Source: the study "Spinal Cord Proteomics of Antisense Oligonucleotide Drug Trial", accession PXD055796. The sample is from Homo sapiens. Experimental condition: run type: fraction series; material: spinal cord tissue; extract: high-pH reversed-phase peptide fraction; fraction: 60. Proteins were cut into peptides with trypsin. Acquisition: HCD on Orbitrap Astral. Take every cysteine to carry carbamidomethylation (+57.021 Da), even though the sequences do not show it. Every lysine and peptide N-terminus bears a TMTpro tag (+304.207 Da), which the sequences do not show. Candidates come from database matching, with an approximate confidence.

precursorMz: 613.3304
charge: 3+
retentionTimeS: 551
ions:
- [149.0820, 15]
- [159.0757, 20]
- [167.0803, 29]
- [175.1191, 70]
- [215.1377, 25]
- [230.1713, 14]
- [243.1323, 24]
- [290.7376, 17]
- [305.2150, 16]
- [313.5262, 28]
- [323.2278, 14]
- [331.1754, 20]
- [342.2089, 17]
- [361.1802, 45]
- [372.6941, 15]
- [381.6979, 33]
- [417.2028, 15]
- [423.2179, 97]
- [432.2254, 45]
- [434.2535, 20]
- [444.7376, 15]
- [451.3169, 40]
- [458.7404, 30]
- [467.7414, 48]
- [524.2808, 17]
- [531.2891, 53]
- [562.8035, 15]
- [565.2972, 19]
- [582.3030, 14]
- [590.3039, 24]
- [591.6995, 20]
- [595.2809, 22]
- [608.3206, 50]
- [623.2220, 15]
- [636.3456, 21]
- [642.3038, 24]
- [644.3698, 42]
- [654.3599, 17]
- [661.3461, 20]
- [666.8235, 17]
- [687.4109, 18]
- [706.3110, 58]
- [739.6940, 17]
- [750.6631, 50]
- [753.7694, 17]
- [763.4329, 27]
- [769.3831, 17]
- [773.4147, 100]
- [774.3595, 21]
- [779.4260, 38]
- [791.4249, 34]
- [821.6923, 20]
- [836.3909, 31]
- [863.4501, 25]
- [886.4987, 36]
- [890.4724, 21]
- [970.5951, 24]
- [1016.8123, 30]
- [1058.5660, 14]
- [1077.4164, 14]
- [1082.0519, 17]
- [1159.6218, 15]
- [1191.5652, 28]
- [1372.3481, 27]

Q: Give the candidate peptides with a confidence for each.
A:
- DTSATTALELVAGER (firm, 99%)

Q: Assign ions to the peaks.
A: y1 175.12, y3 361.18, y4 432.23, y5 531.29, y6 644.37, y7 773.41, y8 886.50, y10 1058.57, y11 1159.62, b3 608.32, b3-H2O 590.30, b4-H2O 661.35, b6-H2O 863.45, whole tag 305.22

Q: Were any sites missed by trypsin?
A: Count: 0.

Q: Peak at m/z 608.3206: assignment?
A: m/z 608.3206 corresponds to b3, i.e. the first 3 residues (DTS), charge 1+.

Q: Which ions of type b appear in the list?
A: b3.